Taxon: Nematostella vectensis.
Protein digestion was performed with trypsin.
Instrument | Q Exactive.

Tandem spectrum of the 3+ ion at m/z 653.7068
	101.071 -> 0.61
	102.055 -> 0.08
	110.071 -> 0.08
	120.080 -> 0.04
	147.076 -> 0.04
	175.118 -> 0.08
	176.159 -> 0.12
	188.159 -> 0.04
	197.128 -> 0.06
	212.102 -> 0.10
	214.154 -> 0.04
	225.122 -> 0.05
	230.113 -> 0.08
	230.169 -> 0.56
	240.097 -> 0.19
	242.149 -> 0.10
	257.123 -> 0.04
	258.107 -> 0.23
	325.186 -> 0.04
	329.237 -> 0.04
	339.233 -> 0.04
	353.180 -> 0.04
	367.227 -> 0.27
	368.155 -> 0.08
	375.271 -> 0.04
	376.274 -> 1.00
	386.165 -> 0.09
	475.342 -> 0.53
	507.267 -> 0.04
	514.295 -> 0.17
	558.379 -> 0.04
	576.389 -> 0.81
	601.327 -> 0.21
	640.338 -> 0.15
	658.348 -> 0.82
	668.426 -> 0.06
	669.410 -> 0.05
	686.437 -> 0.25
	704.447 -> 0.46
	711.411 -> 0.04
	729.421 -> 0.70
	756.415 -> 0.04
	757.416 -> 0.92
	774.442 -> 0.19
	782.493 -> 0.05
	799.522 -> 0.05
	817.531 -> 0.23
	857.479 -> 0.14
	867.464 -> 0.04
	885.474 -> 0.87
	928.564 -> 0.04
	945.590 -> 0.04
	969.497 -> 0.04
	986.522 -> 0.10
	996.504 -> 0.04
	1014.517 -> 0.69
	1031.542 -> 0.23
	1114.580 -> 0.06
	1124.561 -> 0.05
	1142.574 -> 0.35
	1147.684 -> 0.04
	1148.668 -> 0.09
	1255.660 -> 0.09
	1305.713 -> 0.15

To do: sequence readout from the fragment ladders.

Precursor m/z 653.7068, charge 3+, neutral mass 1958.099 Da.

y ladder, starting at 19.018 for water plus a proton, read from the C-terminus:
y1 376.274: +357.256 = K(+229.16)
y2 475.342: +99.068 = V
y3 576.389: +101.047 = T
y4 704.447: +128.058 = Q
y5 817.531: +113.084 = L/I
y6 945.590: +128.059 = Q
Mass difference, last y ion to MH+: 1013.52 = an unread stretch

b series read N-terminus first; origin at a proton (1.007):
b1 367.227: +366.220 = H with the terminal +229.16
b2 514.295: +147.068 = F
b3 601.327: +87.032 = S
b4 658.348: +57.021 = G
b5 757.416: +99.068 = V
b6 885.474: +128.058 = Q
b7 1014.517: +129.043 = E
b8 1142.574: +128.057 = Q
b9 1255.660: +113.086 = L/I

Record: peptide [TMT6plex]-HFSGVQEQLQTVK[TMT6plex], matched; mass 1958.099 Da, calculated. The ladders do not distinguish L from I.

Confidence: very strong, 99%
Annotation: {"376.274": "y1+", "475.342": "y2+", "576.389": "y3+", "704.447": "y4+", "817.531": "y5+", "945.590": "y6+", "367.227": "b1+", "514.295": "b2+", "601.327": "b3+", "658.348": "b4+", "757.416": "b5+", "885.474": "b6+", "1014.517": "b7+", "1142.574": "b8+", "1255.660": "b9+", "558.379": "y3-H2O+", "686.437": "y4-H2O+", "799.522": "y5-H2O+", "928.564": "y6-NH3+", "640.338": "b4-H2O+", "867.464": "b6-H2O+", "996.504": "b7-H2O+", "1124.561": "b8-H2O+", "339.233": "a1+", "729.421": "a5+", "857.479": "a6+", "986.522": "a7+", "1114.580": "a8+", "212.102": "int(QT-H2O)", "214.154": "int(QL-CO)", "230.113": "int(QT)", "240.097": "int(QE-H2O)", "242.149": "int(QL)", "258.107": "int(QE)", "368.155": "int(QEQ-H2O)", "386.165": "int(QEQ)", "101.071": "Imm-Q", "102.055": "Imm-E", "110.071": "Imm-H", "120.080": "Imm-F", "230.169": "intact tag"}